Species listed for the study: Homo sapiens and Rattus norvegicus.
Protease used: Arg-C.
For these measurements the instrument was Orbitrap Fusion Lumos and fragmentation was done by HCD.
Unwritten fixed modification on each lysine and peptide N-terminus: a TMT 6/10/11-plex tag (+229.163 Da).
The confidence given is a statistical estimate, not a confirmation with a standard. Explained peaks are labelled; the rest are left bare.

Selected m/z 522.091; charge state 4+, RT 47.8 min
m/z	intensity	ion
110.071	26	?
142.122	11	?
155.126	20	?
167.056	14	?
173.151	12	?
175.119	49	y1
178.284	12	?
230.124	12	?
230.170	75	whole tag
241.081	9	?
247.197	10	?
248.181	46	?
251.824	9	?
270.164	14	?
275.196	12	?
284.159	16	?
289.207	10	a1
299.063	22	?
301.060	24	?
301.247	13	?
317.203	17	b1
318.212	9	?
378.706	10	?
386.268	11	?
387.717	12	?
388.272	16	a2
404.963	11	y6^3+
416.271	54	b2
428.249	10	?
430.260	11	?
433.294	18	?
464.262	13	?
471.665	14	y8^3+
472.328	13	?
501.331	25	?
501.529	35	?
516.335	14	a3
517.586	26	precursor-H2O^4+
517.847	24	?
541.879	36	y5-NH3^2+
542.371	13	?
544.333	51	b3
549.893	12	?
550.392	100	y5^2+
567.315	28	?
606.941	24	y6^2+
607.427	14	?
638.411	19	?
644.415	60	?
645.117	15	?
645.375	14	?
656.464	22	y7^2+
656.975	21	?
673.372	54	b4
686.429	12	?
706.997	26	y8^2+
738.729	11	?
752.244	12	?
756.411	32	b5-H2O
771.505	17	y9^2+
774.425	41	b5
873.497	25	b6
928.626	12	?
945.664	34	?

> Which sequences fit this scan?
SVQETVLPIKKR
Conf.: 99%

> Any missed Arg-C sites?
Zero.

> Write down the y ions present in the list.
y1, y5, y6, y7, y8 and y9.